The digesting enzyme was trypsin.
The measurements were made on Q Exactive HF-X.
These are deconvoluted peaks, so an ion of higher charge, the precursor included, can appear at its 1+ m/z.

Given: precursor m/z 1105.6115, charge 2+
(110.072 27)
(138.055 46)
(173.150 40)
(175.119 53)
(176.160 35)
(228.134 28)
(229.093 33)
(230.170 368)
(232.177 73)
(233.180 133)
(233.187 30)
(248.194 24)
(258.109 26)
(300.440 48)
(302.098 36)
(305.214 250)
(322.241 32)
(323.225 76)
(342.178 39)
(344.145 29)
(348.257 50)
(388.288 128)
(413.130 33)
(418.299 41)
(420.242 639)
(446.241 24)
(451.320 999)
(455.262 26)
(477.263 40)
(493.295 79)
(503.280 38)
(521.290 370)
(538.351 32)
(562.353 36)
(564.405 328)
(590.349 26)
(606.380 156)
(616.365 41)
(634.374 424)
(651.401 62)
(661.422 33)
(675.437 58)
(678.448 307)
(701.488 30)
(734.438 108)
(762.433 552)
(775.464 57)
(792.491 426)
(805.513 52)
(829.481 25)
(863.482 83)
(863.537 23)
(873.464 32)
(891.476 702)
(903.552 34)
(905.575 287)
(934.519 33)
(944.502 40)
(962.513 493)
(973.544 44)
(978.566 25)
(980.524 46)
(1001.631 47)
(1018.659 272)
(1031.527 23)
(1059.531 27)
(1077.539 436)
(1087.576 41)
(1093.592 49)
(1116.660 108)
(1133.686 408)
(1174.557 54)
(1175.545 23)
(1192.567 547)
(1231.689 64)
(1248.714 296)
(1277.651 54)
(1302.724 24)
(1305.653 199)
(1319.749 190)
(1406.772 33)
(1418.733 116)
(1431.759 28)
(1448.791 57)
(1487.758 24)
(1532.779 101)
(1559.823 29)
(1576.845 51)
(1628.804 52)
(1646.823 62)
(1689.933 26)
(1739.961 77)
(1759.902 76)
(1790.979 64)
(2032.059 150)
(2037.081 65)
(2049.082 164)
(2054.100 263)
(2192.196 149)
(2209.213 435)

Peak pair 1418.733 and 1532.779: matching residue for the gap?
The distance between the peaks is 114.046, which fits the residue mass of asparagine (N), 114.043.

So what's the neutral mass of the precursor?
The m/z less the proton mass (1.00728), all multiplied by 2, is 2209.208 Da.

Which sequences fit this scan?
[TMTpro]-DTLQEAN[Deamidated]DILNNLK[TMTpro]
Estimated probability: 99%

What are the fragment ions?
451.320 (y1) | 564.405 (y2) | 678.448 (y3) | 792.491 (y4) | 905.575 (y5) | 1018.659 (y6) | 1133.686 (y7) | 1248.714 (y8) | 1319.749 (y9) | 1448.791 (y10) | 1576.845 (y11) | 1689.933 (y12) | 1790.979 (y13) | 420.242 (b1) | 521.290 (b2) | 634.374 (b3) | 762.433 (b4) | 891.476 (b5) | 962.513 (b6) | 1077.539 (b7) | 1192.567 (b8) | 1305.653 (b9) | 1418.733 (b10) | 1532.779 (b11) | 1646.823 (b12) | 1759.902 (b13) | 661.422 (y3-NH3) | 775.464 (y4-NH3) | 1001.631 (y6-NH3) | 1116.660 (y7-NH3) | 1231.689 (y8-NH3) | 1302.724 (y9-NH3) | 1431.759 (y10-NH3) | 1559.823 (y11-NH3) | 503.280 (b2-H2O) | 616.365 (b3-H2O) | 873.464 (b5-H2O) | 944.502 (b6-H2O) | 1059.531 (b7-H2O) | 1174.557 (b8-H2O) | 1175.545 (b8-NH3) | 1628.804 (b12-H2O) | 493.295 (a2) | 606.380 (a3) | 734.438 (a4) | 863.482 (a5) | 934.519 (a6) | 1277.651 (a9) | 228.134 (LN internal) | 229.093 (NN internal) | 258.109 (QE internal) | 302.098 (AN[Deamidated]D internal) | 342.178 (LNN internal) | 344.145 (N[Deamidated]DI internal) | 455.262 (ILNN internal) | 305.214 (tag ion)

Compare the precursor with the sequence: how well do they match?
Calculated m/z: 1105.6116; error: -0.1 ppm.

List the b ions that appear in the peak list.
b1, b2, b3, b4, b5, b6, b7, b8, b9, b10, b11, b12 and b13.

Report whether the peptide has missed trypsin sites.
No site was missed.

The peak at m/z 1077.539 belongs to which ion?
You are looking at b7 at m/z 1077.539, which corresponds to the first 7 residues (DTLQEAN), charge 1+.